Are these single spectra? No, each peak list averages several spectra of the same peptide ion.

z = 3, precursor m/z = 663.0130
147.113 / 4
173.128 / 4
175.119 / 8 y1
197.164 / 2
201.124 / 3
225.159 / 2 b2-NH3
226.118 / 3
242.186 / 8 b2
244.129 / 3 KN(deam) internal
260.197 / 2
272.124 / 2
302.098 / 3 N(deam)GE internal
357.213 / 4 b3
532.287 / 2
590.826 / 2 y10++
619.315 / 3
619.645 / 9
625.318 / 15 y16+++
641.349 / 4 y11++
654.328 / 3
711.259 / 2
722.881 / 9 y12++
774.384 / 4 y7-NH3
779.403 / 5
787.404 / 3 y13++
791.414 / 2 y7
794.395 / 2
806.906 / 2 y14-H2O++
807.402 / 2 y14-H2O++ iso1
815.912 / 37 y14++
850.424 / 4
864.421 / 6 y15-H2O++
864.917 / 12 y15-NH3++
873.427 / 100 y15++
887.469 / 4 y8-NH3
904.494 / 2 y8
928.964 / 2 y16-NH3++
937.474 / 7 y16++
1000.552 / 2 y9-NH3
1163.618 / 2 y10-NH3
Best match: IKN(deam)GEYTYIINTTSGRR (0.99)
PTMs: deamidation on N3
Elemental formula: C86H139N25O29
Monoisotopic mass: 1986.0171 Da
Matched intensity: 84%
Cleavages seen: 10 of 16
Stretches of unproven order: Y8-I9, N11-R16

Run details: Organism: Escherichia coli. Ion dissociation was performed by HCD.